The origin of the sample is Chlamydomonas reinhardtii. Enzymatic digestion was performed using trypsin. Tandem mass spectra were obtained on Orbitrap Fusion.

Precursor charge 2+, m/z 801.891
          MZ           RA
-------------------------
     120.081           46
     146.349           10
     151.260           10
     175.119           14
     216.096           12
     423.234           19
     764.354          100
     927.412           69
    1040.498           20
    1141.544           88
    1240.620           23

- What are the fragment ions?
    175.12 y1
  423.23 y3
  764.35 y6
  927.41 y7
  1040.50 y8
  1141.54 y9
  1240.62 y10
  216.10 b3
  120.08 imm(F)

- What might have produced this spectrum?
  #1 GASFVTLYPEDTFR (firm)

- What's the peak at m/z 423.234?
  The ion y3 gives the peak at m/z 423.234; it corresponds to the last 3 residues (TFR), charge 1+.

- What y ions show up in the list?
  y1, y3, y6, y7, y8, y9 and y10.

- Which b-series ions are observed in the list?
  b3.